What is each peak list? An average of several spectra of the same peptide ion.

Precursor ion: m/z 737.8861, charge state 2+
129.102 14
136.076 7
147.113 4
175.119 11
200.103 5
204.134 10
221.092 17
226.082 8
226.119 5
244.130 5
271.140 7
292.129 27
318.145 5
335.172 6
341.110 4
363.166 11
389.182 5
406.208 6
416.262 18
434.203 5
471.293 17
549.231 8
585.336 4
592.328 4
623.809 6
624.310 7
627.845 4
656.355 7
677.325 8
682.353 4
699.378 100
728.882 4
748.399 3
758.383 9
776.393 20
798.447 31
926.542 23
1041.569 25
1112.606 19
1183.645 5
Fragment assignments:
y(6) 699.38
y(7) 798.45
b(3) 292.13
y(9) 1041.57
y(8) 926.54
b(8) 776.39
y(10) 1112.61
y(3) 416.26
b(2) 221.09
b(4) 363.17
y(1) 175.12
b(8)-H2O 758.38
b(6) 549.23
b(7) 677.33
immonium Y 136.08
int GAAA 271.14
y(13)²⁺ 656.36
a(5) 406.21
a(4) 335.17
b(5) 434.20
y(11) 1183.65
int DK 244.13
int GAA 200.10
y(11)²⁺ 592.33
precursor-H2O²⁺ 728.88
y(12)²⁺ 627.85
y(6)-NH3 682.35
a(8) 748.40
Interpretation: YGAAADKVPADQLR - 99%
Molecular formula: C64H103N19O21; Calculated monoisotopic mass: 1473.7576 Da; Explained intensity: 82%; Cleavages seen: 10 of 13; Source protein: Potassium-transporting ATPase ATP-binding subunit (kdpB, P03960); Order taken from the database: P9-D11, Q12-L13

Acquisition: Biological source: Escherichia coli. The technique used to fragment the peptides was HCD.